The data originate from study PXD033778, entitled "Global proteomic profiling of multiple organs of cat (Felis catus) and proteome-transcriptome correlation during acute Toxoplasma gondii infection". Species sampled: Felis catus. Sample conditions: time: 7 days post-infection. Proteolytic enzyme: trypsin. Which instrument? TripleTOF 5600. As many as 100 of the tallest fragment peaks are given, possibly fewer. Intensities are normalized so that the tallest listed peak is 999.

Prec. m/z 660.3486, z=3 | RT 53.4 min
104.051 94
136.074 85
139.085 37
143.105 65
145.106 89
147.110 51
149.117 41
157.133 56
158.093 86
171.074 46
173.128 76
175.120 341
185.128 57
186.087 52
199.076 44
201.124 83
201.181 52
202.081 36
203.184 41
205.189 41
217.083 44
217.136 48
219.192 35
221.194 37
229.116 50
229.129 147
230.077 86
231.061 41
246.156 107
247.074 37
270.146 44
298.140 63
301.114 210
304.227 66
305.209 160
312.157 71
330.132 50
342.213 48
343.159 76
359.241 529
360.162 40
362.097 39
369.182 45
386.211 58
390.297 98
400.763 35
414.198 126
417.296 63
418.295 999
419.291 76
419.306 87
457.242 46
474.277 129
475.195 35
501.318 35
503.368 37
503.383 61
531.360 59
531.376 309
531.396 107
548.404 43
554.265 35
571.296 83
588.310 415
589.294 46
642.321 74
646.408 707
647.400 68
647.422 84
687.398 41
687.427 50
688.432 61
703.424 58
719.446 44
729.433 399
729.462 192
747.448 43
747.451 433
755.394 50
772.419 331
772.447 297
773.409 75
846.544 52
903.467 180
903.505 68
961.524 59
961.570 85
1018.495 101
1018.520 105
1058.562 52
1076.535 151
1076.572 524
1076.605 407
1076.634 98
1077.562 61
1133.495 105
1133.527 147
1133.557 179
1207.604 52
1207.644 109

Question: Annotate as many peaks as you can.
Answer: 104.051: immonium M, 157.133: int. LA-CO, 158.093: y1-NH3, 173.128: int. TV-CO, 175.120: y1, 185.128: int. LA, 186.087: int. AN, 201.124: int. TV, 202.081: int. ND-CO, 217.083: int. DT, 229.116: int. LD, 229.129: y2-NH3, 230.077: int. ND, 231.061: int. DD, 246.156: y2, 247.074: int. DM, 301.114: int. AND, 305.209: intact tag, 342.213: y3-NH3, 343.159: int. NDI, 359.241: y3, 390.297: a1, 414.198: int. LAND, 418.295: b1, 457.242: y4-NH3, 503.383: a2, 531.376: b2, 588.310: y5, 642.321: y6-NH3, 646.408: b3, 729.433: b4-H2O, 747.451: b4, 755.394: y7-NH3, 772.419: y7, 903.467: y8, 1018.495: y9, 1058.562: b7-H2O, 1076.572: b7, 1133.527: y10, 1207.604: b8

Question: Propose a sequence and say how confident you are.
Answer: [iTRAQ8plex]-LLDTVDDMLANDIAR (almost certain, 99%)

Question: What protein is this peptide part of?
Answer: EH domain-containing protein 1 (MAP4K2, A0ABI8AQW1), residues 392 to 406.

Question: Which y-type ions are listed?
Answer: y1, y2, y3, y5, y7, y8, y9 and y10.

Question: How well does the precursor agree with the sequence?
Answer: Calculation gives m/z 660.3522, hence an error of -5.5 ppm.

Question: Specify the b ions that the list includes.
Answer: b1, b2, b3, b4, b7 and b8.